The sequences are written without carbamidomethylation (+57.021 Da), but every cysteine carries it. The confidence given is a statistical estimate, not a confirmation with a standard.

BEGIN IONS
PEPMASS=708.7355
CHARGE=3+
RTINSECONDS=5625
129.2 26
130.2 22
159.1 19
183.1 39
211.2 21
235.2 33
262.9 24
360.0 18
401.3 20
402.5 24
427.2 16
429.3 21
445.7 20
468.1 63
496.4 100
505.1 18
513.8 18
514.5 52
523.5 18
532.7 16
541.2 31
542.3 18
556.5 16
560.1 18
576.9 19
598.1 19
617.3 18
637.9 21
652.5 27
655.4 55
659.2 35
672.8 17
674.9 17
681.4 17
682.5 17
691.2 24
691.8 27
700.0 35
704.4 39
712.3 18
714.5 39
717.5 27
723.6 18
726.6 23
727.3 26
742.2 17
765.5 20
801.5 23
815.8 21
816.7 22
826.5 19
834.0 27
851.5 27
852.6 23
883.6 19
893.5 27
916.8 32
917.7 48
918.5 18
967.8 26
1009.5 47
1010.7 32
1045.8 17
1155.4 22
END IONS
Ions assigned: 401.3 y3, 514.5 y4, 714.5 y6, 916.8 y8, 211.2 b2, 851.5 b8, 1009.5 b10, 541.2 b11 2+, 726.6 y14-H2O 2+, 183.1 a2, 496.4 y4-H2O or b10-H2O 2+, 655.4 b6 or b13 2+, 1010.7 b10 M+1
Sequences that fit:
1. LPIDTDPVTGAQTTSILLLR (fairly confident, 90%)
Modifications: none
Formula: C94H162N24O31
Precursor error: +0.4 ppm
Matched intensity: 31%
Backbone bonds with an ion: 8 of 19
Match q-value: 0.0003

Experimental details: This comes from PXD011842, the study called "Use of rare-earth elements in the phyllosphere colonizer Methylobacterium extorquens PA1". Sample origin: Methylorubrum extorquens PA1. Sample details: strain: PA1; material: bacterial cells. The proteins underwent trypsin digestion. Fragmentation: HCD; instrument: Orbitrap Fusion. MS2 resolution: low (0.5 m/z tolerance).